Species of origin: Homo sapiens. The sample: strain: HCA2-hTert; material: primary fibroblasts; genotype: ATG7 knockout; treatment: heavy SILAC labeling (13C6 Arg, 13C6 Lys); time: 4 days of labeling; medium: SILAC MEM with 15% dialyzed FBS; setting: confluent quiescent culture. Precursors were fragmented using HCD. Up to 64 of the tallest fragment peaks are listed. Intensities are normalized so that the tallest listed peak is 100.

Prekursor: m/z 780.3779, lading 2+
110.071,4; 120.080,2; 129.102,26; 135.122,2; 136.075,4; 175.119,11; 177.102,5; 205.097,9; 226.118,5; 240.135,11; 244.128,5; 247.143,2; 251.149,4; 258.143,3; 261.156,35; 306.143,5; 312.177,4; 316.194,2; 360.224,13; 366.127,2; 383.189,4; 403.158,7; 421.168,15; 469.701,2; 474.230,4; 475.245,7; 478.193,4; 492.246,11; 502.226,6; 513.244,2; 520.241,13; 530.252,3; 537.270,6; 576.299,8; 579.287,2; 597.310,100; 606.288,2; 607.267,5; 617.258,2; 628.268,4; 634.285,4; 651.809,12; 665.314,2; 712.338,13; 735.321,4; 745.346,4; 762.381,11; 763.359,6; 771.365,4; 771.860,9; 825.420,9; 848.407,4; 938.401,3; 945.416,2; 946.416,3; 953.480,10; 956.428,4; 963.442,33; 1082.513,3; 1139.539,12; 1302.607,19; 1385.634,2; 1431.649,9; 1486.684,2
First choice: KEYGEQIDPSTHR 0.99
Modified residues: none | Chemical formula: C66H102N20O24 | Theoretical neutral mass: 1558.7376 Da | Precursor error: +2.3 ppm | Share of listed intensity explained: 54% | Bonds covered: 10 of 12 | From protein: Protein canopy homolog 2 (CNPY2, Q9Y2B0) | Protein positions: 90-102 | Neutral mass: 1558.741 Da
Explained peaks:
597.310  y5
963.442  b8
1302.607  y11
712.338  y6
1139.539  y10
651.809  y11 2+
240.135  b2-H2O
175.119  y1
953.480  y8
771.860  parent-NH3 2+
1431.649  y12
825.420  y7
607.267  b5
312.177  y2
848.407  b7
110.071  Imm-H
771.365  parent-H2O 2+
478.193  YGEQ internal
136.075  Imm-Y
1082.513  y9
258.143  b2
946.416  b8-NH3
1385.634  b12